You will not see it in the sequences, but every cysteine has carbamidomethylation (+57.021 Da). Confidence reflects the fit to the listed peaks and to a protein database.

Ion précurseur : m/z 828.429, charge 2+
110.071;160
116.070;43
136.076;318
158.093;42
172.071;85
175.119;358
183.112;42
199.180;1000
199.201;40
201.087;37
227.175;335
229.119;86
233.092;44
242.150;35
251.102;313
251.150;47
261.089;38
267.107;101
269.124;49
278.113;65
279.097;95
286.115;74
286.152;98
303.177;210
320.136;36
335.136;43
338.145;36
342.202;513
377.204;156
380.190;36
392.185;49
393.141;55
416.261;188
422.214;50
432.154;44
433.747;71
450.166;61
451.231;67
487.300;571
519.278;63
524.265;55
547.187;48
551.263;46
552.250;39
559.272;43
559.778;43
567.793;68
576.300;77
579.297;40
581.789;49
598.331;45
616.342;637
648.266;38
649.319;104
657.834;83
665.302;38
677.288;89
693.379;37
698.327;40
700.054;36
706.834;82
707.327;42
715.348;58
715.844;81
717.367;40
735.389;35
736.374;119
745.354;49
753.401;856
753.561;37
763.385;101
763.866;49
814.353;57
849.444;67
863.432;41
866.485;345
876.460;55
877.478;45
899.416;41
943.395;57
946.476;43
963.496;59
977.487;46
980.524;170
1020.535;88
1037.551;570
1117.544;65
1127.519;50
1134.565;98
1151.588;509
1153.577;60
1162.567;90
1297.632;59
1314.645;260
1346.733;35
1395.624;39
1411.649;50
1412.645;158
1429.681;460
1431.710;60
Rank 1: IIDYNGNLHEALQR
Certainty: 99%
Bond coverage: 12 of 13
Observed mass: 1654.843 Da
Residues whose order the peaks leave open: none
Explained peaks: 199.18 a(2)+; 753.40 y(6)+; 616.34 y(5)+; 487.30 y(4)+; 1037.55 y(9)+; 342.20 b(3)+; 1151.59 y(10)+; 1429.68 y(12)+; 175.12 y(1)+; 866.49 y(7)+; 227.18 b(2)+; 136.08 Imm-Y; 251.10 int. DY-CO; 1314.65 y(11)+; 303.18 y(2)+; 416.26 y(3)+; 980.52 y(8)+; 110.07 Imm-H; 1412.65 y(12)-NH3+; 736.37 y(6)-NH3+; 649.32 y(11)-NH3++; 267.11 int. HE; 286.15 y(2)-NH3+; 1134.57 y(10)-NH3+; 279.10 int. DY; 1020.54 y(9)-NH3+; 229.12 int. ID; 172.07 int. NG; 657.83 y(11)++; 706.83 y(12)-NH3++; 715.84 y(12)++ 13C; 576.30 y(10)++; 286.12 int. NGN; 433.75 y(7)++; 567.79 y(10)-NH3++; 451.23 int. LHEA; 278.11 int. YN; 519.28 y(9)++; 963.50 y(8)-NH3+; 1297.63 y(11)-NH3+; 715.35 y(12)++; 393.14 int. DYN; 422.21 int. GNLH; 251.15 int. LH; 598.33 y(5)-H2O+; 335.14 int. YNG; 158.09 y(1)-NH3+; 201.09 int. EA; 338.15 int. HEA; 320.14 int. HEA-H2O; 380.19 int. LHE; 735.39 y(6)-H2O+; 242.15 int. LQ

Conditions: Recorded for this sample: run type: standard. The experiment used HCD for fragmentation. These are synthetic peptides, not a digest.